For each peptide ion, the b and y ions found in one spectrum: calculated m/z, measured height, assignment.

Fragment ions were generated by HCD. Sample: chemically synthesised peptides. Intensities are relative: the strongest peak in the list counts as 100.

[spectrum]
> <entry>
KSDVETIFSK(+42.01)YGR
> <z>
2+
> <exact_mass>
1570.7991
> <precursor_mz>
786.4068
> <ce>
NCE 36
m/z	I(rel)	assignment
175.119	19	y1
216.134	12	b2
232.140	12	y2
331.161	26	b3
387.206	6	b7^2+
395.204	11	y3
430.230	5	b4
565.309	7	y4
652.341	34	y5
660.320	5	b6
799.410	76	y6
912.494	51	y7
1013.541	99	y8
1142.584	100	y9
1241.652	41	y10
1356.679	36	y11
1443.711	77	y12

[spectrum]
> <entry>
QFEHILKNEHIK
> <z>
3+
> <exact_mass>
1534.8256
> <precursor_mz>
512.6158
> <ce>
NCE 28
m/z	I(rel)	assignment
147.113	71	y1
260.197	43	y2
384.722	29	y6^2+
397.256	14	y3
441.264	43	y7^2+
497.806	57	y8^2+
566.335	71	y9^2+
630.857	100	y10^2+
640.341	86	y5
695.367	29	b11^2+
704.391	71	y11^2+
768.436	57	y6
881.520	43	y7

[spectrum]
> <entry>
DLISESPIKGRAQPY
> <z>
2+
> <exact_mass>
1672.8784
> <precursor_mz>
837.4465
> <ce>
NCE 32
m/z	I(rel)	assignment
182.081	17	y1
229.118	79	b2
279.134	86	y2
342.202	34	b3
429.234	10	b4
515.296	14	y9^2+
558.812	31	y10^2+
623.333	14	y11^2+
666.849	52	y12^2+
691.352	48	y6
698.383	38	b13^2+
723.391	34	y13^2+
819.447	38	y7
932.531	10	y8
1029.584	100	y9
1116.616	55	y10
1245.659	14	y11
1332.691	48	y12
1395.759	10	b13

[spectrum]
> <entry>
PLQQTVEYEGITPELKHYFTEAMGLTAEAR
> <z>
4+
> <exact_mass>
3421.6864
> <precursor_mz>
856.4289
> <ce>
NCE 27
m/z	I(rel)	assignment
175.119	14	y1
211.144	22	b2
246.156	14	y2
339.203	24	b3
446.236	27	y4
467.261	14	b4
547.283	43	y5
568.309	14	b5
660.367	22	y6
667.377	24	b6
688.679	19	y18^3+
717.389	95	y7
722.361	14	y19^3+
796.420	32	b7
835.416	22	b21^3+
848.429	54	y8
859.095	16	b22^3+
876.432	5	y23^3+
902.776	8	b23^3+
919.467	49	y9
921.783	8	b24^3+
959.483	22	b8
1032.515	100	y18^2+
1048.509	19	y10
1059.853	11	b28^3+
1064.042	8	b18^2+
1071.524	11	y28^3+
1083.038	46	y19^2+
1083.532	68	b29^3+
1088.526	5	b9
1145.547	51	b10
1149.557	22	y11
1168.091	38	y21^2+
1258.631	8	b11
1296.625	5	y12
1378.665	8	y24^2+
1459.689	5	y13

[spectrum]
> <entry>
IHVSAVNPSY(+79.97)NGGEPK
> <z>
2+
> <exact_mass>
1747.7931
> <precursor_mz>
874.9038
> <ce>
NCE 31
m/z	I(rel)	assignment
147.113	3	y1
244.166	38	y2
251.150	100	b2
350.219	64	b3
437.251	11	b4
487.251	9	y5
508.288	16	b5
601.294	11	y6
607.356	26	b6
721.399	23	b7
818.362	24	y15^2+
844.324	6	y7
931.356	8	y8
1028.408	65	y9
1142.451	46	y10
1241.520	18	y11
1312.557	17	y12
1399.589	43	y13
1498.657	27	y14
1505.642	9	b14

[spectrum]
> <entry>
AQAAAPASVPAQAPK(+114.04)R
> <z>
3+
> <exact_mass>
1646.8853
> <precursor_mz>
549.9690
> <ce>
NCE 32
m/z	I(rel)	assignment
175.119	2	y1
200.103	19	b2
257.658	1	y3^2+
271.140	10	b3
342.177	6	b4
413.214	9	b5
441.251	28	y7^2+
490.785	1	y8^2+
510.267	3	b6
514.310	16	y3
581.304	3	b7
585.347	16	y4
618.346	7	y11^2+
653.865	1	y12^2+
668.336	6	b8
713.405	15	y5
767.405	3	b9
784.442	14	y6
864.457	2	b10
881.495	100	y7
980.564	2	y8
1067.596	5	y9
1138.633	2	y10
1235.686	2	y11

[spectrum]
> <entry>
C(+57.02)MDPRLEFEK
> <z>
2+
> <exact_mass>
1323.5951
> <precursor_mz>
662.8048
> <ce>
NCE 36
m/z	I(rel)	assignment
147.113	42	y1
276.155	9	y2
292.078	14	b2
407.105	29	b3
423.224	10	y3
451.697	2	b7^2+
459.756	51	y7^2+
552.266	2	y4
582.790	2	y9^2+
660.259	5	b5
665.350	1	y5
902.386	25	b7
918.504	100	y7
1033.531	2	y8
1049.454	10	b8
1178.497	10	b9

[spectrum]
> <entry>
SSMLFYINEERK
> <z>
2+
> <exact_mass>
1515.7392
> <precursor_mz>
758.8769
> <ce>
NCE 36
m/z	I(rel)	assignment
147.113	2	y1
175.071	11	b2
303.214	14	y2
306.112	36	b3
394.717	2	y6^2+
419.196	17	b4
432.257	20	y3
476.248	5	y7^2+
549.783	7	y8^2+
561.299	8	y4
566.264	3	b5
606.325	3	y9^2+
675.342	41	y5
729.328	1	b6
788.426	55	y6
951.489	100	y7
1098.558	98	y8
1211.642	25	y9
1342.682	5	y10

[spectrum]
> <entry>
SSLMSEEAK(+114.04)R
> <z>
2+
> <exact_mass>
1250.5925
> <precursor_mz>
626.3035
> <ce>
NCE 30
m/z	I(rel)	assignment
175.071	7	b2
175.119	7	y1
288.155	26	b3
417.209	2	y6^2+
417.257	4	y2
419.196	4	b4
482.729	8	y7^2+
488.294	12	y3
506.228	1	b5
539.271	7	y8^2+
582.788	2	y9^2+
617.337	21	y4
746.379	25	y5
833.411	100	y6
964.452	51	y7
1077.536	7	y8

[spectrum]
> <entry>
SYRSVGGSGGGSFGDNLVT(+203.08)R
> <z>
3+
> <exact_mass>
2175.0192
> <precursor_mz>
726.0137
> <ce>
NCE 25
m/z	I(rel)	assignment
175.119	20	y1
407.204	10	b3
454.715	20	b10^2+
479.246	60	y2
483.225	30	b11^2+
526.741	60	b12^2+
578.314	70	y3
593.304	20	b5
600.276	40	b13^2+
686.300	40	b15^2+
707.347	20	b7
743.321	10	b16^2+
794.379	30	b8
799.863	70	b17^2+
851.401	30	b9
908.422	50	b10
920.468	10	y6
965.444	60	b11
977.490	100	y7
1052.476	80	b12
1124.558	30	y8
1371.592	60	b15

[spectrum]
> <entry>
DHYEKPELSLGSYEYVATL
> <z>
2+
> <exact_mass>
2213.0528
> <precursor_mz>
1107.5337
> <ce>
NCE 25
m/z	I(rel)	assignment
233.150	18	y2
253.093	31	b2
304.187	7	y3
403.255	6	y4
416.156	17	b3
545.199	24	b4
566.318	7	y5
635.309	1	b11^2+
673.294	20	b5
678.825	5	b12^2+
695.361	3	y6
760.357	4	b13^2+
770.347	4	b6
824.878	76	b14^2+
899.389	11	b7
906.410	100	b15^2+
955.944	90	b16^2+
991.463	82	b17^2+
1002.478	2	y9
1012.473	16	b8
1041.986	37	b18^2+
1099.505	26	b9
1202.594	2	y11
1212.589	8	b10
1269.611	4	b11
1356.643	3	b12

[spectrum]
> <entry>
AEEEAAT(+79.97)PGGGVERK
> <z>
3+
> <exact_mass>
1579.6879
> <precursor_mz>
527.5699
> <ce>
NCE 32
m/z	I(rel)	assignment
147.113	7	y1
201.087	71	b2
303.214	10	y2
323.188	4	y6^2+
330.130	21	b3
351.698	4	y7^2+
400.225	72	y8^2+
432.257	7	y3
459.172	3	b4
490.732	4	y9^2+
526.250	10	y10^2+
561.769	26	y11^2+
588.346	8	y5
626.290	8	y12^2+
645.368	16	y6
690.811	18	y13^2+
702.389	26	y7
799.442	100	y8